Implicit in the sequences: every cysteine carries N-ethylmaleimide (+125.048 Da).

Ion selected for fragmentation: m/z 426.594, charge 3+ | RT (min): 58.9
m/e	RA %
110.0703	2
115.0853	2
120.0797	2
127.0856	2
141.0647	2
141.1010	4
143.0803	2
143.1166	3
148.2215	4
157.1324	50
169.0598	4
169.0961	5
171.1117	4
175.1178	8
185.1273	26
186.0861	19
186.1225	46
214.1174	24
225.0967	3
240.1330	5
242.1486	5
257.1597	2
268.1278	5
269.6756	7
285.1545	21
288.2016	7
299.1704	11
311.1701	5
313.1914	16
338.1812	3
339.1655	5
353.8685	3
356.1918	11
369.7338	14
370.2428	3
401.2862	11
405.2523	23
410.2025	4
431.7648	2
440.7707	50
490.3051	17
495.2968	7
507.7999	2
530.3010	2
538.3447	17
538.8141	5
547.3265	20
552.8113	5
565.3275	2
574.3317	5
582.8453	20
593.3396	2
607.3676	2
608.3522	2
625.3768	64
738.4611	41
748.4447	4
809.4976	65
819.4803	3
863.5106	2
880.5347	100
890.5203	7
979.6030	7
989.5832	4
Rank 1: LANVAAISHIIR
Probability correct: 0.99
Modifications: none
Monoisotopic mass: 1276.7616 Da
Backbone bonds with an ion: 11 of 11
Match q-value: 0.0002
Order not shown by the fragments: none
Marked peaks: 110.0703 = immonium H; 115.0853 = AA-CO internal; 143.0803 = AA internal; 143.1166 = VA-CO internal; 157.1324 = a2; 171.1117 = VA internal; 175.1178 = y1; 185.1273 = b2; 186.0861 = AN internal; 186.1225 = NV-CO internal; 214.1174 = NV internal; 225.0967 = SH internal; 242.1486 = VAA internal; 269.6756 = y4++; 285.1545 = ANV internal; 288.2016 = y2; 299.1704 = b3; 313.1914 = y5++; 338.1812 = ISH internal; 356.1918 = ANVA internal; 369.7338 = y6++; 401.2862 = y3; 405.2523 = y7++; 431.7648 = y8-H2O++; 440.7707 = y8++; 490.3051 = y9++; 538.3447 = y4; 538.8141 = y10-NH3++; 547.3265 = y10++; 574.3317 = y11-NH3++; 582.8453 = y11++; 607.3676 = y5-H2O; 608.3522 = y5-NH3; 625.3768 = y5; 738.4611 = y6; 809.4976 = y7; 863.5106 = y8-NH3; 880.5347 = y8; 979.6030 = y9

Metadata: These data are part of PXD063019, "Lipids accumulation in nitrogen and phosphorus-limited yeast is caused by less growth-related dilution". Species listed for the study: Yarrowia lipolytica and Rhodotorula toruloides. The sample: strain: IFO0880; material: cells; method: label-free data-dependent acquisition, Orbitrap Fusion Lumos. Protease for the digest: trypsin. Fragmentation = HCD.